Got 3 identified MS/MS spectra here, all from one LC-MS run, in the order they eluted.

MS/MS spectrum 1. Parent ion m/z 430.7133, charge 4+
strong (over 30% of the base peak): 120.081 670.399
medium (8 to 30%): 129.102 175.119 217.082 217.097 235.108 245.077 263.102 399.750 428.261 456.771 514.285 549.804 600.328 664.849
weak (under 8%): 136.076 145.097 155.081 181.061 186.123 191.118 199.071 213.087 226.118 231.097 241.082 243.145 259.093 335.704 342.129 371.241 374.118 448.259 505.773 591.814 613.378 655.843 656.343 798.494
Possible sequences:
1. FDEETAN[Deamidated]NKGGKGPVR, strong, 90%
2. FDEETANN[Deamidated]KGGKGPVR, very weak, 10%
Same sequence; the site is what is uncertain.
Calculated monoisotopic mass: 1718.8224 Da
Bonds covered: 12 of 15
Precursor neutral mass: 1718.824 Da
Stretches of unproven order: F1-D2, G11-K12, P14-V15
Interpreted peaks (top candidate):
120.081: imm(F)
670.399: y7
217.082: int. DE-CO
428.261: y4
245.077: int. DE
549.804: y11++
600.328: y12++
514.285: y10++
456.771: y9++
263.102: b2
235.108: a2
175.119: y1
399.750: y8++
664.849: y13++
213.087: int. ET-H2O
186.123: y3++
613.378: y6
371.241: y3
656.343: y13-H2O++ iso1
798.494: y8
231.097: int. ET
505.773: y10-NH3++
448.259: y9-NH3++
655.843: y13-H2O++
241.082: int. EE-H2O
591.814: y12-NH3++
374.118: int. DEE
335.704: y7++
155.081: int. GP
259.093: int. EE
243.145: int. NK

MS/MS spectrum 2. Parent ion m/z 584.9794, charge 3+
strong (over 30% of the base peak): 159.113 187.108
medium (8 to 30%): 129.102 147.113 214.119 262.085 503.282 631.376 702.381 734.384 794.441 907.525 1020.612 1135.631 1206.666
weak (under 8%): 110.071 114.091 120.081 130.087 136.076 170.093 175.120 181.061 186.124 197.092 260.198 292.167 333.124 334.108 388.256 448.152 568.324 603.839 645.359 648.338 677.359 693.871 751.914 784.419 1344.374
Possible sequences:
1. SVVNM[Oxidation]ADLIYKDQLK, very strong, 99%
Calculated monoisotopic mass: 1751.9128 Da
Bonds covered: 13 of 14
Precursor neutral mass: 1751.916 Da
Stretches of unproven order: S1-V2
Interpreted peaks:
159.113: a2
187.108: b2
794.441: y6
129.102: y1-H2O
907.525: y7
1206.666: y10
147.113: y1
1135.631: y9
503.282: y4
1020.612: y8
702.381: y12-CH4SO++
262.085: int. NM[Oxidation]
631.376: y5
214.119: int. VN
734.384: y12++
136.076: imm(Y)
334.108: int. M[Oxidation]AD
260.198: y2
603.839: y10++
448.152: int. NM[Oxidation]AD
645.359: y11-CH4SO++
130.087: y1-NH3
568.324: y9++
186.124: int. VN-CO
292.167: int. YK
677.359: y11++
388.256: y3
333.124: int. NM[Oxidation]A

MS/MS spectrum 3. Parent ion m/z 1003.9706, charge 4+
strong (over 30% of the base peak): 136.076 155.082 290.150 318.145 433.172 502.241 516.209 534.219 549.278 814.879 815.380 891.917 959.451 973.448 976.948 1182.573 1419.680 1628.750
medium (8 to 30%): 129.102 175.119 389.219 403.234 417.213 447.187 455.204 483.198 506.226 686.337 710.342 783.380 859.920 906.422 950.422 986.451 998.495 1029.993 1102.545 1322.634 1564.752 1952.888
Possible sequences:
1. EFSHMLSRPVPGYEPGYIPGYDTPGYVPGYHGPGYR, strong, 90%
Calculated monoisotopic mass: 4011.8679 Da
Bonds covered: 9 of 35
Precursor neutral mass: 4011.853 Da
Stretches of unproven order: E1-I18, P19-T23, G25-Y26, G29-Y30, G32-Y35
Interpreted peaks:
318.145: int. PGY
1419.680: y13
502.241: y9++
433.172: int. PGYD
136.076: imm(Y)
549.278: y5
976.948: y18++
534.219: int. PGYDT
686.337: y6
710.342: y13++
1102.545: y10
986.451: y9-NH3
447.187: int. PGYE
455.204: int. PGYH
906.422: y8
1322.634: y12
417.213: int. VPGY
483.198: b4-H2O
175.119: y1
1952.888: y18

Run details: The sample material stems from Homo sapiens. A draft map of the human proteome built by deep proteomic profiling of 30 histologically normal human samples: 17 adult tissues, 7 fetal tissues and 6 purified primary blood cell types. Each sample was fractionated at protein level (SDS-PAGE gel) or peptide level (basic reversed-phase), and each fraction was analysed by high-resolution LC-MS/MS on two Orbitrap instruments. The sample: clinical group: histologically normal; time: adult; material: frontal cortex; extract: basic reversed-phase peptide fractionation; method: basic reversed-phase fractionation, LTQ Orbitrap Elite; fraction: 04. Proteins were proteolysed with trypsin. MS2 fragmentation method: HCD.